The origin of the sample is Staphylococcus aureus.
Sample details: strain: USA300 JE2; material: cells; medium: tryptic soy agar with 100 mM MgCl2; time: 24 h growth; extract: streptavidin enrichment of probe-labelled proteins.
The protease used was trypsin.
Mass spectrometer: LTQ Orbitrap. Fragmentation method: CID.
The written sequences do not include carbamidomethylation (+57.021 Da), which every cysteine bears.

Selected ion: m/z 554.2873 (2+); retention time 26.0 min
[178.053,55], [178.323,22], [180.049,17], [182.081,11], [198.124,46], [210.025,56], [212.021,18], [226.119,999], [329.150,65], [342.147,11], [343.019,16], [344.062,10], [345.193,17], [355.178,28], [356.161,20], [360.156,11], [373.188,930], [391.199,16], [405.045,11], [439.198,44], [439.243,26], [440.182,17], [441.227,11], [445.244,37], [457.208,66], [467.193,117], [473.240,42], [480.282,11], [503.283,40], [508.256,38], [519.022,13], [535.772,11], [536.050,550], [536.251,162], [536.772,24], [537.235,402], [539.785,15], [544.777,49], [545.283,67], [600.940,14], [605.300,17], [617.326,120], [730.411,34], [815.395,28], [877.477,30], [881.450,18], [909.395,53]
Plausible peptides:
1) ETFINDIQK	good
Modified residues: none | Theoretical neutral mass: 1106.5608 Da | Cleavages seen: 4 of 8 | Observed mass: 1106.560 Da | Order not fixed by the main ion series: E1-T2, D6-K9
Labelled peaks:
b3-H2O+ 360.16
y7++ 439.24
b4-H2O+ 473.24
y4+ 503.28
parent-H2O++ 545.28
b5+ 605.30
y5+ 617.33
y6+ 730.41
b7-H2O+ 815.40
y7+ 877.48